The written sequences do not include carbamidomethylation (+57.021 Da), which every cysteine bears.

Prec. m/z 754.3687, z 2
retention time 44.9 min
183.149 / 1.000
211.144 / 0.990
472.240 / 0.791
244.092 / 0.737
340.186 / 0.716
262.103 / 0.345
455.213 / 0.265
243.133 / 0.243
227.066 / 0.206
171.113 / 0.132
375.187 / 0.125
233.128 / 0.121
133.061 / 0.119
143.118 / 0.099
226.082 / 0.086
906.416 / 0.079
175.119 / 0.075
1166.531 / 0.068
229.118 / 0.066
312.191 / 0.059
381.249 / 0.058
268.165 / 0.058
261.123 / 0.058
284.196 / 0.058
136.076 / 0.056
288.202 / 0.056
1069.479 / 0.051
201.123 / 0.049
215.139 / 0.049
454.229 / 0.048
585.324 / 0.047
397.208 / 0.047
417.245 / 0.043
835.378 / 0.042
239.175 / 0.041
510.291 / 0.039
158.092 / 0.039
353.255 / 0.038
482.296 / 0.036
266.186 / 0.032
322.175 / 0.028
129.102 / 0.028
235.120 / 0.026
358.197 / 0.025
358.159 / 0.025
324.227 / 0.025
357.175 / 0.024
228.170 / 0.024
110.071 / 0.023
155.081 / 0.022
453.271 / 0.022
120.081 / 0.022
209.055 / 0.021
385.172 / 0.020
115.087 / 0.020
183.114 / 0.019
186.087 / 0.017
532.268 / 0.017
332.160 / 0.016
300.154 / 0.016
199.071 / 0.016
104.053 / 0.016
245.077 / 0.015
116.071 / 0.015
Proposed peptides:
- IDIPYASSEDELR 0.90
Mods: none
Monoisotopic mass: 1506.7202 Da
Intensity explained: 8%
Ion assignments:
175.119	y1
288.202	y2
417.245	y3
532.268	y4
835.378	y7
906.416	y8
1069.479	y9
1166.531	y10
229.118	b2
158.092	y1-NH3
201.123	a2
136.076	imm Y

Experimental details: The digesting enzyme was trypsin. Fragmented using HCD.